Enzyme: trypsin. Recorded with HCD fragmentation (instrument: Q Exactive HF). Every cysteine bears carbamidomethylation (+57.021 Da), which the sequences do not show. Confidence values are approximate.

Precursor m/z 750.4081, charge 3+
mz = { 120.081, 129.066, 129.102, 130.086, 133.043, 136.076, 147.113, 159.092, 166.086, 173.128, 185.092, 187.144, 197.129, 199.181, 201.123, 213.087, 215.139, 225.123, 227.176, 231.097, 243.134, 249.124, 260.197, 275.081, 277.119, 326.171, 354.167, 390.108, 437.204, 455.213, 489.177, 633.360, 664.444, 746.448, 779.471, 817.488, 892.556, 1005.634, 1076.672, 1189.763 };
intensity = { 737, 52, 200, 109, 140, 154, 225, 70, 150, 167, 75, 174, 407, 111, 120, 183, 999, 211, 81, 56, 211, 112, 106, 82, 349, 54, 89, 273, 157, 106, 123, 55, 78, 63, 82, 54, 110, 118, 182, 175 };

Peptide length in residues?
A total of 19 residues.

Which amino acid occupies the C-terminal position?
K (lysine).

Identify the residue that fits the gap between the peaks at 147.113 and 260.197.
The difference is 113.084, which corresponds to leucine or isoleucine (L/I), residue mass 113.084.

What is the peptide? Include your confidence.
ELETVCNDVLALLDKYLIK [99%]

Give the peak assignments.
| m/z | ion |
|---|---|
| 147.113 | y1 |
| 260.197 | y2 |
| 187.144 | y3++ |
| 664.444 | y5 |
| 779.471 | y6 |
| 892.556 | y7 |
| 1005.634 | y8 |
| 1076.672 | y9 |
| 1189.763 | y10 |
| 243.134 | b2 |
| 129.102 | y1-H2O |
| 130.086 | y1-NH3 |
| 225.123 | b2-H2O |
| 354.167 | b3-H2O |
| 455.213 | b4-H2O |
| 215.139 | a2 |
| 173.128 | TV-CO internal |
| 199.181 | LL-CO internal |
| 201.123 | TV internal |
| 213.087 | ET-H2O internal |
| 227.176 | LL internal |
| 231.097 | ET internal |
| 275.081 | CN internal |
| 390.108 | CND internal |
| 489.177 | VCND internal |
| 133.043 | C(cam) immonium |
| 136.076 | Y immonium |

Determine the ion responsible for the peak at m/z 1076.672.
mz=1076.672; ion=y9; description=the last 9 residues (ALLDKYLIK), charge 1+

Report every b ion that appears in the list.
b2.